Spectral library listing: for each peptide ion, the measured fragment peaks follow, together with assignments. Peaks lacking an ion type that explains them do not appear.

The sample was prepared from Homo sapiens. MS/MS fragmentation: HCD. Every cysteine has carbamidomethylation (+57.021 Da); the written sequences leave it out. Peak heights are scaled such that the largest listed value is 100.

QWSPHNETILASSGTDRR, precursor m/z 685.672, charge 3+
```text
159.091 10 [W immonium]
166.114 76 [y2++]
175.119 58 [y1]
189.087 18 [TD-CO internal]
207.124 11 [PH-CO internal]
217.081 29 [TD internal]
235.119 29 [PH internal]
252.109 13 [HN internal]
287.150 45 [a2]
297.135 31 [b2-H2O]
298.118 20 [b2-NH3]
314.193 10 [y2-NH3]
315.146 18 [b2]
331.220 40 [y2]
346.178 10 [y6++]
349.161 7 [PHN internal]
384.166 22 [b3-H2O]
389.694 10 [y7++]
402.176 20 [b3]
425.211 13 [y8++]
478.203 7 [PHNE internal]
481.709 13 [b8-H2O++]
481.755 11 [y9++]
551.948 42 [y15+++]
588.818 19 [y11++]
595.287 8 [b10-NH3++]
653.341 20 [y12++]
679.667 36 [precursor-H2O+++]
679.998 56 [precursor-NH3+++]
701.852 10 [y13-NH3++]
710.362 96 [y13++]
760.373 8 [y7-H2O]
761.360 13 [y7-NH3]
770.382 15 [y14-NH3++]
778.378 10 [y7]
778.892 42 [y14++]
818.418 18 [y15-H2O++]
827.418 87 [y15++]
831.409 8 [y8-H2O]
832.392 19 [y8-NH3]
849.418 16 [y8]
861.934 16 [y16-H2O++]
862.350 7 [b7-NH3]
862.420 22 [y16-NH3++]
870.934 100 [y16++]
963.403 13 [b8-NH3]
963.979 11 [y17++]
```
Confidence in the match: 99%

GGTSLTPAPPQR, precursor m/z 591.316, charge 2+
```text
159.076 1 [GT internal]
175.118 2 [y1]
198.087 2 [b3-H2O]
215.138 2 [LT internal]
216.098 3 [b3]
284.160 4 [TSL-H2O internal]
285.119 4 [b4-H2O]
302.171 2 [TSL internal]
303.129 2 [b4]
323.171 1 [PPQ internal]
388.219 3 [a5]
398.203 12 [b5-H2O]
400.228 2 [y3]
416.214 4 [b5]
480.258 2 [y4-NH3]
489.265 3 [a6]
497.283 24 [y4]
499.250 25 [b6-H2O]
517.262 7 [b6]
568.321 4 [y5]
582.312 3 [precursor-H2O++]
665.373 100 [y6]
685.351 2 [b8]
748.407 1 [y7-H2O]
766.420 34 [y7]
879.501 5 [y8]
```
Confidence in the match: 99%

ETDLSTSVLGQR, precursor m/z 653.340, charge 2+
```text
171.078 2 [ST-H2O internal]
173.129 1 [LS-CO internal]
175.119 9 [y1]
183.113 3 [LS-H2O internal]
186.087 1 [GQ internal]
189.088 1 [ST internal]
201.124 9 [LS internal]
203.103 7 [a2]
213.088 10 [b2-H2O]
217.083 4 [TD internal]
229.118 3 [DL internal]
231.098 7 [b2]
298.139 1 [DLS-H2O internal]
303.178 3 [y2]
316.150 2 [DLS internal]
328.115 22 [b3-H2O]
330.168 2 [TDL internal]
343.173 4 [y3-NH3]
346.126 23 [b3]
360.200 28 [y3]
431.213 5 [a4]
441.200 8 [b4-H2O]
456.259 4 [y4-NH3]
459.210 1 [b4]
473.285 30 [y4]
528.232 11 [b5-H2O]
546.244 1 [b5]
572.353 16 [y5]
641.374 1 [y6-H2O]
659.386 40 [y6]
742.422 3 [y7-H2O]
760.433 57 [y7]
829.459 7 [y8-H2O]
830.445 4 [y8-NH3]
847.466 100 [y8]
960.549 17 [y9]
1075.578 24 [y10]
```
Confidence in the match: 99%

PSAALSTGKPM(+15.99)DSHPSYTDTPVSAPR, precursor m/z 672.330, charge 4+
```text
110.072 8 [H immonium]
136.077 5 [Y immonium]
157.098 27 [a2]
159.078 4 [SA internal]
167.082 8 [b2-H2O]
169.135 7 [PV-CO internal]
185.094 33 [b2]
186.125 18 [GK internal]
197.129 5 [PV internal]
230.114 17 [SAA internal]
238.120 23 [b3-H2O]
255.147 7 [y2-NH3]
256.130 29 [b3]
272.171 5 [y2]
313.687 35 [y6++]
327.168 41 [b4]
343.199 5 [SAAL internal]
412.258 7 [a5]
430.243 63 [y4]
440.257 9 [b5]
529.312 22 [y5]
584.216 6 [PM(+15.99)DSH internal]
626.365 100 [y6]
645.826 42 [y12++]
653.967 21 [b19+++]
667.822 7 [precursor-H2O++++]
668.084 9 [precursor-NH3++++]
685.344 7 [b8]
687.652 7 [b20+++]
727.415 36 [y7]
749.684 9 [y21+++]
757.872 10 [y14++]
811.067 11 [y23+++]
834.734 11 [y24+++]
842.432 33 [y8]
863.744 21 [y25+++]
937.434 38 [y17++]
943.491 42 [y9]
980.447 8 [b19++]
1021.967 7 [b20-H2O++]
1106.551 24 [y10]
1124.029 11 [y21++]
1193.579 11 [y11]
1290.651 35 [y12]
```
Confidence in the match: 99%

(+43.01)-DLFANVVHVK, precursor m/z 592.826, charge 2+
```text
147.113 13 [y1]
159.040 6 [b1]
186.087 4 [AN internal]
191.118 5 [FA-CO internal]
209.140 5 [VH-CO internal]
219.113 6 [FA internal]
233.165 10 [LF-CO internal]
237.134 19 [VH internal]
244.129 9 [a2]
246.181 9 [y2]
261.159 6 [LF internal]
272.124 65 [b2]
285.156 6 [ANV internal]
333.156 5 [FAN internal]
336.202 8 [VVH internal]
383.239 35 [y3]
391.198 4 [a3]
419.192 24 [b3]
450.245 7 [NVVH internal]
457.266 14 [y8++]
482.309 23 [y4]
490.229 8 [b4]
513.808 5 [y9++]
581.379 14 [y5]
695.419 49 [y6]
703.340 7 [b6]
749.434 8 [y7-NH3]
766.456 100 [y7]
896.494 6 [y8-NH3]
913.526 56 [y8]
1026.601 4 [y9]
```
Confidence in the match: 99%